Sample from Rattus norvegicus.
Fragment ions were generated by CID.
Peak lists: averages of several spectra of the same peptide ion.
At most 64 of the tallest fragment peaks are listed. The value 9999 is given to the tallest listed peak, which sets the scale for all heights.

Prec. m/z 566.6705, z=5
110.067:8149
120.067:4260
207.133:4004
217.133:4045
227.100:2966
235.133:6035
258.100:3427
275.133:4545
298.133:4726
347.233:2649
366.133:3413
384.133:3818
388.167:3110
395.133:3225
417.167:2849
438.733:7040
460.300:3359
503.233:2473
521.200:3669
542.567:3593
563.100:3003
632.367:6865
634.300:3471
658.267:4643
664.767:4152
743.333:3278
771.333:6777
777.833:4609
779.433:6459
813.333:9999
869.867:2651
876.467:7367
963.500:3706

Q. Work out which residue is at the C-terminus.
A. Lysine, K.

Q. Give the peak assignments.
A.
* 347.233 = y3
* 460.300 = y4
* 632.367 = y6
* 779.433 = y7
* 876.467 = y8
* 438.733 = y8++
* 963.500 = y9
* 275.133 = b2
* 521.200 = b4
* 658.267 = b5
* 771.333 = b6
* 503.233 = b8++
* 664.767 = b10++
* 777.833 = b12++
* 813.333 = b13++
* 542.567 = b13+++
* 869.867 = b14++
* 388.167 = b3-H2O
* 110.067 = a1
* 743.333 = a6
* 227.100 = int PE
* 384.133 = int HMD

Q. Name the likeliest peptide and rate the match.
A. HHMDHIPHC[Carbamidomethyl]YPEALQSPFGDLSLK - secure

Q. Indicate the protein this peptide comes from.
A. Disks large-associated protein 2 (Dlgap2, P97837), residues 321 to 344.

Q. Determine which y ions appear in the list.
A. y3, y4, y6, y7, y8 and y9.